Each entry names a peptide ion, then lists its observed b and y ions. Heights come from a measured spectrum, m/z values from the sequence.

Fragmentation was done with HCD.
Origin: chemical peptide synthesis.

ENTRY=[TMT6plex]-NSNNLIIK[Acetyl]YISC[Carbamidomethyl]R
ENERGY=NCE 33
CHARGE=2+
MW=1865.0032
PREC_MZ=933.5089
mass | INTENSITY | Ion
175.119 | 51 | y1
335.150 | 16 | y2
344.213 | 79 | b1
422.182 | 46 | y3
431.245 | 34 | b2
535.266 | 22 | y4
545.288 | 28 | b3
584.848 | 21 | b8²⁺
659.331 | 57 | b4
698.329 | 40 | y5
772.415 | 75 | b5
868.435 | 51 | y6
885.499 | 100 | b6
981.519 | 49 | y7
998.583 | 57 | b7
1094.603 | 30 | y8
1168.689 | 30 | b8
1207.687 | 12 | y9
1321.730 | 11 | y10
1331.752 | 15 | b9
1435.773 | 13 | y11
1444.836 | 6 | b10
1522.805 | 20 | y12
END

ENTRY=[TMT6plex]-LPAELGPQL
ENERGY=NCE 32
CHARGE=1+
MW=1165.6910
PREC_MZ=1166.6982
mass | INTENSITY | Ion
343.254 | 100 | b1
357.213 | 30 | y3
414.235 | 16 | y4
511.344 | 21 | b3
527.319 | 11 | y5
640.387 | 88 | b4
753.471 | 59 | b5
810.492 | 47 | b6
824.451 | 40 | y8
1035.604 | 12 | b8
END

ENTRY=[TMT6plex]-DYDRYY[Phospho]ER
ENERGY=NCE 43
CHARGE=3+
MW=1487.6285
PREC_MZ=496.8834
mass | INTENSITY | Ion
175.119 | 94 | y1
304.162 | 25 | y2
345.197 | 100 | b1
355.631 | 3 | y4²⁺
390.198 | 65 | b4²⁺
433.681 | 56 | y5²⁺
471.730 | 27 | b5²⁺
491.195 | 10 | y6²⁺
508.260 | 35 | b2
547.191 | 63 | y3
572.727 | 42 | y7²⁺
593.244 | 15 | b6²⁺
623.287 | 65 | b3
657.766 | 14 | b7²⁺
710.255 | 57 | y4
END

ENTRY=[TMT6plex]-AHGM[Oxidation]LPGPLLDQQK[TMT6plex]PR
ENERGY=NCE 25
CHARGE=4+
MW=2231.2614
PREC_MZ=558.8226
mass | INTENSITY | Ion
248.147 | 8 | b3²⁺
321.665 | 58 | b4²⁺
378.207 | 42 | b5²⁺
438.266 | 4 | b2
441.936 | 4 | y9³⁺
443.277 | 12 | y5²⁺
455.244 | 4 | b7²⁺
493.294 | 42 | y11³⁺
560.313 | 42 | b9²⁺
642.323 | 8 | b4
662.401 | 17 | y9²⁺
690.912 | 21 | y10²⁺
739.438 | 100 | y11²⁺
755.407 | 17 | b5
795.980 | 4 | y12²⁺
END

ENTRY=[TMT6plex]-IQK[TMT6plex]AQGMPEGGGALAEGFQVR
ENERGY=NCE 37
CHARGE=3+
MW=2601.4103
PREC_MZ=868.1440
mass | INTENSITY | Ion
175.119 | 23 | y1
274.187 | 5 | y2
343.254 | 18 | b1
368.193 | 2 | y6²⁺
402.246 | 2 | y3
414.789 | 12 | b3²⁺
450.308 | 15 | b4²⁺
471.313 | 10 | b2
514.337 | 39 | b5²⁺
542.848 | 100 | b6²⁺
549.314 | 3 | y4
606.336 | 34 | y5
608.368 | 61 | b7²⁺
656.894 | 4 | b8²⁺
694.352 | 7 | y14²⁺
721.416 | 17 | b9²⁺
735.378 | 11 | y6
749.926 | 5 | b10²⁺
778.437 | 6 | b11²⁺
806.416 | 18 | y7
806.948 | 14 | b12²⁺
842.466 | 20 | b13²⁺
899.008 | 9 | b14²⁺
919.500 | 10 | y8
934.527 | 6 | b15²⁺
990.537 | 3 | y9
999.048 | 5 | b16²⁺
1047.558 | 5 | y10
1066.560 | 3 | y19²⁺
1084.688 | 10 | b6
1101.093 | 1 | b18²⁺
1104.580 | 7 | y11
1130.589 | 5 | y20²⁺
1161.601 | 25 | y12
1214.657 | 3 | b20²⁺
1215.728 | 10 | b7
1290.644 | 7 | y13
1387.696 | 37 | y14
1518.737 | 1 | y15
1575.758 | 6 | y16
END

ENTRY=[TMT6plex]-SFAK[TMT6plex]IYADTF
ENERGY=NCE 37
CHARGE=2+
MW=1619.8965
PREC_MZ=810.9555
mass | INTENSITY | Ion
166.086 | 3 | y1
267.134 | 3 | y2
317.202 | 18 | b1
464.271 | 13 | b2
503.328 | 31 | b5²⁺
535.308 | 19 | b3
584.860 | 36 | b6²⁺
616.261 | 1 | y5
620.379 | 17 | b7²⁺
677.892 | 100 | b8²⁺
728.416 | 9 | b9²⁺
892.566 | 11 | b4
1005.650 | 4 | b5
1086.603 | 5 | y7
1157.640 | 4 | y8
1304.709 | 3 | y9
1354.777 | 1 | b8
END